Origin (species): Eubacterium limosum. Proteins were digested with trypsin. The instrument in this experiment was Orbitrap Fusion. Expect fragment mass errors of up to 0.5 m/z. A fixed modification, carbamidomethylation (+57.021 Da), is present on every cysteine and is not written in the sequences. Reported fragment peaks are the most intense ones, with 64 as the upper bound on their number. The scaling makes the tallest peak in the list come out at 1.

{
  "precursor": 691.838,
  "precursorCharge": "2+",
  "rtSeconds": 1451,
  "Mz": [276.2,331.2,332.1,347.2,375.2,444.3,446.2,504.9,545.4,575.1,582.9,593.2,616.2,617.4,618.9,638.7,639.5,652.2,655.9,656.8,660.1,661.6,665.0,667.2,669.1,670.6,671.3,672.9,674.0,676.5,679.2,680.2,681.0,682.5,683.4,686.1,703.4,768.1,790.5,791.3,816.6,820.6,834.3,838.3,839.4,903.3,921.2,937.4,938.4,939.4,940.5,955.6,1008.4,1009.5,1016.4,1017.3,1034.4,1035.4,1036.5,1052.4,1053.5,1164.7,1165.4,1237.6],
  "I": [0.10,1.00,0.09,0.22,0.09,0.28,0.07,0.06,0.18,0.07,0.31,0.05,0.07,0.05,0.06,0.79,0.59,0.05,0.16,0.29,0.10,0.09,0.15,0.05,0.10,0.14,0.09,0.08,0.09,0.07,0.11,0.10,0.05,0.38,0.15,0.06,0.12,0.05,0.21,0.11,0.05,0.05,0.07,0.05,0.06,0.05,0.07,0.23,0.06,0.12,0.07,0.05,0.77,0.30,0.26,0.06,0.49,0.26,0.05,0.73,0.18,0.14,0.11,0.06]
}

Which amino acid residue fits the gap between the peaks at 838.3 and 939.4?
It works out to 101.1, which fits threonine (T) (residue mass 101.0).

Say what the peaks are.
{"331.2": "y3", "1008.4": "y10", "1052.4": "b11", "1034.4": "b11-H2O", "682.5": "prec-H2O++", "582.9": "y12++", "1009.5": "y10 M+1", "444.3": "y4", "1035.4": "b11-H2O M+1", "937.4": "y9", "347.2": "a4", "790.5": "y8", "545.4": "y5", "1053.5": "b11 M+1", "1164.7": "y12", "939.4": "b10", "703.4": "y7", "791.3": "y8 M+1", "276.2": "b3", "375.2": "b4", "446.2": "b5", "940.5": "b10 M+1", "938.4": "y9 M+1", "504.9": "y10++", "593.2": "b6", "652.2": "a7", "838.3": "b9"}

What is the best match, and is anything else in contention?
SMGVAM[+15.9949]SSATLPSK (99%)

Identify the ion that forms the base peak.
The identity of the m/z 331.2 peak is y3: the last 3 residues (PSK), charge 1+.

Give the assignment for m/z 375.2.
The peak at m/z 375.2 is the ion b4, which here means the first 4 residues (SMGV), charge 1+.

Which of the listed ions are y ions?
y3, y4, y5, y7, y8, y9, y10 and y12.